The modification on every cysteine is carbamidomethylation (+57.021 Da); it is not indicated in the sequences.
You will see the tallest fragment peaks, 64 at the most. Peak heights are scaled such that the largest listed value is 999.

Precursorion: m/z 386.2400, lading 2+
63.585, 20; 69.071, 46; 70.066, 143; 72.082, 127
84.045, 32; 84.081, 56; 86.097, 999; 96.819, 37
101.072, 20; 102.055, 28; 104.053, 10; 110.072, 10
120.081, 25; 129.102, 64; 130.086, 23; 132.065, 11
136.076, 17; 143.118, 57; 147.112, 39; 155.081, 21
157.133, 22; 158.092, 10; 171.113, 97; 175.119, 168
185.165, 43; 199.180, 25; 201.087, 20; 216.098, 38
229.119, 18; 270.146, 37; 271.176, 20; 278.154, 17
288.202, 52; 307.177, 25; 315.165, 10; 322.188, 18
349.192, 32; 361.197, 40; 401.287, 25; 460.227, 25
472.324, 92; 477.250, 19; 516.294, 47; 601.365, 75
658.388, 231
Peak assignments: 175.119 is y1 +R, 288.202 is y2 +I, 401.287 is y3 +I, 472.324 is y4 +A, 601.365 is y5 +E, 658.388 is y6 +G, 171.113 is b2 +IG, 158.092 is y1-NH3, 271.176 is y2-NH3, 143.118 is a2, 201.087 is internal-EA, 84.045 is imm(E-H2O), 86.097 is imm(L/I), 102.055 is imm(E)
What it could be: {"IGEAIIR": 0.99}
PTMs: none; Theoretical neutral mass: 770.4650 Da; Share of listed intensity explained: 64%; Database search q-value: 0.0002

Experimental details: The sample: organism: Synechococcus; treatment: uninfected. For digestion, trypsin was used. Instrument: Q Exactive; fragmentation: HCD.